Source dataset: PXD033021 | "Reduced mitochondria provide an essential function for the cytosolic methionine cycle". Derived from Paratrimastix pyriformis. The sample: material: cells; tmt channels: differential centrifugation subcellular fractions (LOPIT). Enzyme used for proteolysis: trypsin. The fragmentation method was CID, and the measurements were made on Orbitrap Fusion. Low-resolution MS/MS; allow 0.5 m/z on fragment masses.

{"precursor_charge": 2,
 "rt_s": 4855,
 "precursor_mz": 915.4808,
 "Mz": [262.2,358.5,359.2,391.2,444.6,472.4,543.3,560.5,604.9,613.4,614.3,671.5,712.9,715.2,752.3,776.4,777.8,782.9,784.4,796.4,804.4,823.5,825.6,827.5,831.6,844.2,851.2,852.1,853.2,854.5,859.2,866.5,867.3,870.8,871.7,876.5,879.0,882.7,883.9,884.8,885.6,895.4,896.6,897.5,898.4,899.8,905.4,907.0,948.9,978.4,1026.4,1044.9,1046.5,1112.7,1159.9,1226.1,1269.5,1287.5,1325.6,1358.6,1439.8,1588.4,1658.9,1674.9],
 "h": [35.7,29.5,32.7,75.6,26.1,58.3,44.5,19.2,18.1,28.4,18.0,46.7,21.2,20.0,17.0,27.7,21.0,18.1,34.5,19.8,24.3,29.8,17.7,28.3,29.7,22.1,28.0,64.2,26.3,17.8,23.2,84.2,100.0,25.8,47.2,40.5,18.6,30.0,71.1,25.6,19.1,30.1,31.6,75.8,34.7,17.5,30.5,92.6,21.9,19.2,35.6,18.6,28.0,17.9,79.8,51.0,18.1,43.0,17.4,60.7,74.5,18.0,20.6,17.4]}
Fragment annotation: 262.2 [y2]; 391.2 [y3]; 804.4 [y7]; 1046.5 [y9]; 1159.9 [y10]; 1287.5 [y11]; 1358.6 [y12]; 359.2 [b1]; 472.4 [b2]; 543.3 [b3]; 671.5 [b4]; 784.4 [b5]; 1026.4 [b7]; 1439.8 [b11]; 1269.5 [y11-H2O]
Call: [TMT6plex]-ELAQLNQQAVDESR [99%]
Molecular formula: C73[13C]4H129N22[15N]O28 | Calculated monoisotopic mass: 1828.9482 Da | Explained intensity: 31% | Organism: Paratrimastix pyriformis | Measured neutral mass: 1828.947 Da | Peptide ends: one end was not made by the enzyme